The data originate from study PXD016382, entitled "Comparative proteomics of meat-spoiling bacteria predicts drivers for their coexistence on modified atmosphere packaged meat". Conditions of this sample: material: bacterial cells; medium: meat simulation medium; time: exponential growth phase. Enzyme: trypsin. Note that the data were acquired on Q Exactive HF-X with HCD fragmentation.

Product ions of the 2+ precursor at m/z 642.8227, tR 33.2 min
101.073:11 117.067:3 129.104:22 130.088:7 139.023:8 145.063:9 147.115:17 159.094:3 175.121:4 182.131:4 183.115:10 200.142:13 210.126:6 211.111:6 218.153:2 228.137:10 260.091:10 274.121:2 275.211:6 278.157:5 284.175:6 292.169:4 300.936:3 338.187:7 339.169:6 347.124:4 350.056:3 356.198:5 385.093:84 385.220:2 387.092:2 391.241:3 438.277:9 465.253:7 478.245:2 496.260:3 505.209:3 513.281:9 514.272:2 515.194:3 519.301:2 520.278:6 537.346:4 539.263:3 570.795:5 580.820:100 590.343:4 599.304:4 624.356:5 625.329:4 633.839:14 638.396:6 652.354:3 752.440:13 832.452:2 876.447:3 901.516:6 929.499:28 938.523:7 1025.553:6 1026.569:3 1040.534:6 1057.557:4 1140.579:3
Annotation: 147.12 [y_1 +K], 275.21 [y_2 +K], 438.28 [y_3 +Y], 537.35 [y_4 +V], 638.40 [y_5 +T], 752.44 [y_6 +N], 938.52 [y_7 +W], 1025.55 [y_8 +S], 513.28 [y_8 2+], 1140.58 [y_9 +D], 570.80 [y_9 2+], 599.30 [y_10 2+ +G], 145.06 [b_2 +SG], 260.09 [b_3 +D], 347.12 [b_4 +S], 129.10 [y_1-H2O], 130.09 [y_1-NH3], 515.19 [b_5-H2O], 117.07 [a_2], 159.09 [Imm-W]
Proposed sequence: SGDSWNTVYKK - firm
Chemical formula: C57H85N15O19
Calculated monoisotopic mass: 1283.6146 Da
Backbone bonds with an ion: 10 of 10
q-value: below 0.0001
Another precursor seems to contribute: QVQPNQAQIMK [z=2] - 228.14 [b_2], 278.16 [y_2], 356.20 [b_3], 391.24 [y_3], 519.30 [y_4], 590.34 [y_5], 929.50 [y_8], 1057.56 [y_9]